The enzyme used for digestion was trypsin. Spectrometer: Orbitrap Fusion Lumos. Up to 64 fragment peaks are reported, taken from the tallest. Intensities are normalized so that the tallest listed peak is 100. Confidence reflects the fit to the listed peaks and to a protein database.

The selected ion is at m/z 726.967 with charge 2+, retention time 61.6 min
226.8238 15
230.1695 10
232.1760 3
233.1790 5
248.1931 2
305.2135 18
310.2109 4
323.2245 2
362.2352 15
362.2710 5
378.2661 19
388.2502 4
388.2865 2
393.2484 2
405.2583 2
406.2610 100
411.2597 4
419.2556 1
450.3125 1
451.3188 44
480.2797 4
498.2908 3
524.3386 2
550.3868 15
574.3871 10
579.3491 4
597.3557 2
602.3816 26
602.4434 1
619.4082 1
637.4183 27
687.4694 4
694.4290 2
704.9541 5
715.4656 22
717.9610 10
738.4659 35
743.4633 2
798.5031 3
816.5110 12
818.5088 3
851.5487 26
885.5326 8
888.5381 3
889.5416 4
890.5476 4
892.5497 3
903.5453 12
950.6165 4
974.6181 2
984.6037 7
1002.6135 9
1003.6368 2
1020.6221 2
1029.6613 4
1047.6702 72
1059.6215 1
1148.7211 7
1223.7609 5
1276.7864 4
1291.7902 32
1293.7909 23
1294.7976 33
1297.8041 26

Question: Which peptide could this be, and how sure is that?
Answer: [TMTpro]-TPVLTSVK[TMTpro], almost certain, 99%

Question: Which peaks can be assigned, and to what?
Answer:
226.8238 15 n/a
230.1695 10 n/a
232.1760 3 n/a
233.1790 5 n/a
248.1931 2 n/a
305.2135 18 tag ion
310.2109 4 int PVL
323.2245 2 n/a
362.2352 15 n/a
362.2710 5 n/a
378.2661 19 a(1)
388.2502 4 n/a
388.2865 2 n/a
393.2484 2 n/a
405.2583 2 n/a
406.2610 100 b(1)
411.2597 4 int PVLT
419.2556 1 n/a
450.3125 1 n/a
451.3188 44 y(1)
480.2797 4 n/a
498.2908 3 int PVLTS
524.3386 2 y(7)^2
550.3868 15 y(2)
574.3871 10 a(3)
579.3491 4 n/a
597.3557 2 int PVLTSV
602.3816 26 b(3)
602.4434 1 n/a
619.4082 1 y(3)-H2O
637.4183 27 y(3)
687.4694 4 a(4)
694.4290 2 n/a
704.9541 5 n/a
715.4656 22 b(4)
717.9610 10 prec-H2O^2
738.4659 35 y(4)
743.4633 2 n/a
798.5031 3 b(5)-H2O
816.5110 12 b(5)
818.5088 3 n/a
851.5487 26 y(5)
885.5326 8 b(6)-H2O
888.5381 3 n/a
889.5416 4 n/a
890.5476 4 n/a
892.5497 3 n/a
903.5453 12 b(6)
950.6165 4 y(6)
974.6181 2 a(7)
984.6037 7 b(7)-H2O
1002.6135 9 b(7)
1003.6368 2 n/a
1020.6221 2 n/a
1029.6613 4 y(7)-H2O
1047.6702 72 y(7)
1059.6215 1 n/a
1148.7211 7 n/a
1223.7609 5 n/a
1276.7864 4 n/a
1291.7902 32 n/a
1293.7909 23 n/a
1294.7976 33 n/a
1297.8041 26 n/a

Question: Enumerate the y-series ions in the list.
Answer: y1, y2, y3, y4, y5, y6 and y7.

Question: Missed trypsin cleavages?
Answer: It has none.

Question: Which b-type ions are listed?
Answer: b1, b3, b4, b5, b6 and b7.